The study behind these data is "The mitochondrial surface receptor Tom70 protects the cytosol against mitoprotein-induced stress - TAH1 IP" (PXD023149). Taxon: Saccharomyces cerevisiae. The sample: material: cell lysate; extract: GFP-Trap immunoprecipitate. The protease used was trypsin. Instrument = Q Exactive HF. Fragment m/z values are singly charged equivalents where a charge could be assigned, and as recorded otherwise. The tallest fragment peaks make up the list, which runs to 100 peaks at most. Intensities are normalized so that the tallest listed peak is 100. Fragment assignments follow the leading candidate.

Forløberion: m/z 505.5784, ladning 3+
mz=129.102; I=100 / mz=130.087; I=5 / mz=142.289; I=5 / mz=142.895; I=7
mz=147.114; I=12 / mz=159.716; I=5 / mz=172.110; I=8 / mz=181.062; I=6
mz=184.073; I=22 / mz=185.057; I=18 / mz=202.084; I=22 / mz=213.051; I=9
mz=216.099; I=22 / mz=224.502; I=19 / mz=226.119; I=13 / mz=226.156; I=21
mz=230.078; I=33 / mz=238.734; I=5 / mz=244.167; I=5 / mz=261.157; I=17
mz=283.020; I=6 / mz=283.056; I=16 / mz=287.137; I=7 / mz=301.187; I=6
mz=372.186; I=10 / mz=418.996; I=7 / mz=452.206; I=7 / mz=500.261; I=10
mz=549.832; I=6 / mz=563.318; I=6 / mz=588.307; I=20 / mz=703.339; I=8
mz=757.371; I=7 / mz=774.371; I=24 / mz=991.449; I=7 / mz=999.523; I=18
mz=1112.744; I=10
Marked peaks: 129.10: y1-H2O, 130.09: y1-NH3, 147.11: y1, 202.08: a2, 213.05: b2-NH3, 230.08: b2, 261.16: y2, 287.14: internal SQA, 372.19: y3-NH3, 500.26: y9(2+), 588.31: y5, 703.34: y6, 774.37: y7, 999.52: y9
Possible peptides:
1) NDSQAPKADAQQNK (very strong, 99%)
Modified residues: none | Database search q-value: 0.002 | Protein: Immunoglobulin G-binding protein A (spa, P38507) | Location: 86-99 | Species: Staphylococcus aureus | Measured neutral mass: 1513.713 Da | Peptide ends: one end was not made by the enzyme | Order not fixed by the main ion series: N1-D2, S3-A5, P6-K7, A10-Q12